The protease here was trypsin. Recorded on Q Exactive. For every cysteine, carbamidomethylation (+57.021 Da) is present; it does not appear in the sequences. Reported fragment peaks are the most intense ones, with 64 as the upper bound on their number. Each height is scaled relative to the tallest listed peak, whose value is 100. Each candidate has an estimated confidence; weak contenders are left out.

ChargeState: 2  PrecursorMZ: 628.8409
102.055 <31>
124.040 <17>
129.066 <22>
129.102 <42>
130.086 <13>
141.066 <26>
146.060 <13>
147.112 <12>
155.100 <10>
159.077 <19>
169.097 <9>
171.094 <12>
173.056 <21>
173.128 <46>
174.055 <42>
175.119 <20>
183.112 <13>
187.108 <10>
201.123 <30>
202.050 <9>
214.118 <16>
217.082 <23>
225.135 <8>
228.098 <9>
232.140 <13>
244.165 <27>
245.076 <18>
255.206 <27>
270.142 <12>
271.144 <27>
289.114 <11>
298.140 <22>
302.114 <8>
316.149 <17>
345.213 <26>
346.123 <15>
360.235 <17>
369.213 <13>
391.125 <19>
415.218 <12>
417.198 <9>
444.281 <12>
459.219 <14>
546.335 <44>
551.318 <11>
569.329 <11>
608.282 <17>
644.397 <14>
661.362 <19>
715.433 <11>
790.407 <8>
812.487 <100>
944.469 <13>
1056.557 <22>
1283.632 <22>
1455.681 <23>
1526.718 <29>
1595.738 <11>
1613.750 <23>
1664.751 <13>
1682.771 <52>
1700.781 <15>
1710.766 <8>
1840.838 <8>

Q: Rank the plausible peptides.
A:
1. VTDEPATVVTPK (0.99)

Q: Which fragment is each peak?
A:
* 102.055 = imm. E
* 129.102 = y1-H2O
* 130.086 = y1-NH3
* 147.112 = y1
* 173.128 = a2
* 183.112 = b2-H2O
* 201.123 = b2
* 244.165 = y2
* 298.140 = b3-H2O
* 316.149 = b3
* 345.213 = y3
* 346.123 = int TDE
* 369.213 = int PATV
* 444.281 = y4
* 569.329 = int PATVVT
* 644.397 = y6
* 715.433 = y7
* 812.487 = y8
* 1056.557 = y10

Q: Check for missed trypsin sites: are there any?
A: There are none.

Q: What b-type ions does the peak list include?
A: b2 and b3.

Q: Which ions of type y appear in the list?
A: y1, y2, y3, y4, y6, y7, y8 and y10.

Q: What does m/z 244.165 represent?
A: m/z 244.165, ion y2, the last 2 residues (PK), charge 1+.